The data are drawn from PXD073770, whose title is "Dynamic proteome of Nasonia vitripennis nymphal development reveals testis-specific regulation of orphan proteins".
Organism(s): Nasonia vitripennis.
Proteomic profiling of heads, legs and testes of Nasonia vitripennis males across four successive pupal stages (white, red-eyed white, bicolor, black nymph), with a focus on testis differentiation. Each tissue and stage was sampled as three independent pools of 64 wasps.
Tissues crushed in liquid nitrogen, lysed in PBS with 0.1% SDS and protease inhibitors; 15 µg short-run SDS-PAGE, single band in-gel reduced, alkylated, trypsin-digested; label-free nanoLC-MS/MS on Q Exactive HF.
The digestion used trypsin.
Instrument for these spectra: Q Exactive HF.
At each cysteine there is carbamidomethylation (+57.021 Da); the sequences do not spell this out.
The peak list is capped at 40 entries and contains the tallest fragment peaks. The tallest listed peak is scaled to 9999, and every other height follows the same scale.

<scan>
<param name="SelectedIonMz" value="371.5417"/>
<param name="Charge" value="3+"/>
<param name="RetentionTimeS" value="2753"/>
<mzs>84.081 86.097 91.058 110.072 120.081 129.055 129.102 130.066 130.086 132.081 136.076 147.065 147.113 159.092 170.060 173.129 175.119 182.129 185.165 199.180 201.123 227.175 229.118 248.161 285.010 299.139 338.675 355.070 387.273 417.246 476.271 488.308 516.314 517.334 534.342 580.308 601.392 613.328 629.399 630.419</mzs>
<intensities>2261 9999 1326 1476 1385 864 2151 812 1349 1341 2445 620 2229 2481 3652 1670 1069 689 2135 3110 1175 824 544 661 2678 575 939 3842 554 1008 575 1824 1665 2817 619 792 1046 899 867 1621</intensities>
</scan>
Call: WSLIHTVEK
P(correct): 90%
Other possibilities: none in contention
Mods: none; Formula: C52H81N13O14; Precursor mass error: +0.6 ppm; Explained intensity: 35%; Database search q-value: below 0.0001; Species: Nasonia vitripennis; Observed mass: 1111.603 Da; Residues whose order the peaks leave open: W1-I4, T6-E8
Peaks accounted for:
147.11 → y1
476.27 → y4
613.33 → y5
129.10 → y1-H2O
130.09 → y1-NH3
130.07 → y2-NH3²⁺
84.08 → Imm-K-NH3
86.10 → Imm-L/I
110.07 → Imm-H
159.09 → Imm-W